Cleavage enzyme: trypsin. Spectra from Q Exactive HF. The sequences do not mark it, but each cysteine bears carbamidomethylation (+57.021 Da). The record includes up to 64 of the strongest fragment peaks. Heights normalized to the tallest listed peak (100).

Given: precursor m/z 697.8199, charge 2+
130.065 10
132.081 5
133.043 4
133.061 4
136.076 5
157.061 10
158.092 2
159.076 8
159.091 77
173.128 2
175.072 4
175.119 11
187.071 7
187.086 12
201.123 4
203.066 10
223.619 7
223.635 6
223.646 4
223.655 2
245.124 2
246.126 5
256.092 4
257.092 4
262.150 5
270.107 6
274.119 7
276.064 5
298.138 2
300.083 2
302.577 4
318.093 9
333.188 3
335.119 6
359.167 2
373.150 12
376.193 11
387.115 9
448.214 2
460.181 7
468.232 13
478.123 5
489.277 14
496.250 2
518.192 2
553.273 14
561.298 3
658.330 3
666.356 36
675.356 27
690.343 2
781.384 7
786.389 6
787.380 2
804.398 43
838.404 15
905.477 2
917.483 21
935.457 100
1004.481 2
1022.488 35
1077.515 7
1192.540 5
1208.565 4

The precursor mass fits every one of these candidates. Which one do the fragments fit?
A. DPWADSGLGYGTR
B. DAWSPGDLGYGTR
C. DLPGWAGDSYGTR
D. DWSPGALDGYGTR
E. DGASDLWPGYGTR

The answer is B. How many b and y ions does each candidate match? 5 for A, 14 for B, 3 for C, 5 for D and 4 for E.

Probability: 99%
Fragment matches:
y9: 935.457
Imm-W: 159.091
y6: 666.356
y10: 1022.488
y8: 838.404
y5: 553.273
y9 2+: 468.232
b3: 373.150
y1: 175.119
a2: 159.076
b4: 460.181
y7: 781.384
int WS: 274.119
b2: 187.071
int PGD: 270.107
Imm-Y: 136.076
y11: 1208.565
y3: 333.188
y4: 496.250
y10-H2O: 1004.481
y1-NH3: 158.092
Probable second peptide in the scan: SDDCIEWLNSR [z=2] - b2 203.066, y2 262.150, b3 318.093, y3 376.193, b4 478.123, y4 489.277, y5 675.356, y6 804.398, y7 917.483, y8 1077.515, y9 1192.540